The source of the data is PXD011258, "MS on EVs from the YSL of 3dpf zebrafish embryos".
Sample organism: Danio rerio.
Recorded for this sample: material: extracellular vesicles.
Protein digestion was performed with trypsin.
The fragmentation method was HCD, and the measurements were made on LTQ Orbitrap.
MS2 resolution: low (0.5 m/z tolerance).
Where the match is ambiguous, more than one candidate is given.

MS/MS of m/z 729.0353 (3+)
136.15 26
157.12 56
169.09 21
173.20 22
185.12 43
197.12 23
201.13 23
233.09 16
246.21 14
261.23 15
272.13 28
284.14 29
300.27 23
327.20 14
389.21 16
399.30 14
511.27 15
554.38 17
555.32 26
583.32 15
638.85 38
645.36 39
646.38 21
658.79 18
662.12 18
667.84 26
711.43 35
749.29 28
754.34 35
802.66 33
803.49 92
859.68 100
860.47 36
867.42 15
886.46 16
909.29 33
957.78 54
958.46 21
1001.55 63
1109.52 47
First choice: AISPVLTQDAANHIAEEYSR
ID confidence: 0.90
Chemical formula: C94H149N27O33
Mass error: +1.4 ppm
Source protein: DNA replication licensing factor MCM3 (mcm3, Q5RIC5)
Protein positions: 576-595
Neutral mass: 2184.084 Da
Order not fixed by the main ion series: A1-I2, T7-H13, A15-E16, E17-R20
Peaks accounted for:
136.15 26 Imm-Y
157.12 56 a2 or y1-H2O
169.09 21 unassigned
173.20 22 unassigned
185.12 43 b2
197.12 23 unassigned
201.13 23 unassigned
233.09 16 unassigned
246.21 14 unassigned
261.23 15 unassigned
272.13 28 b3
284.14 29 unassigned
300.27 23 unassigned
327.20 14 unassigned
389.21 16 unassigned
399.30 14 unassigned
511.27 15 unassigned
554.38 17 y4
555.32 26 unassigned
583.32 15 unassigned
638.85 38 y17³⁺
645.36 39 unassigned
646.38 21 unassigned
658.79 18 unassigned
662.12 18 unassigned
667.84 26 y18³⁺
711.43 35 unassigned
749.29 28 unassigned
754.34 35 y6
802.66 33 y14²⁺
803.49 92 unassigned
859.68 100 y15²⁺
860.47 36 unassigned
867.42 15 y7
886.46 16 unassigned
909.29 33 y16²⁺
957.78 54 y17²⁺
958.46 21 unassigned
1001.55 63 unassigned
1109.52 47 unassigned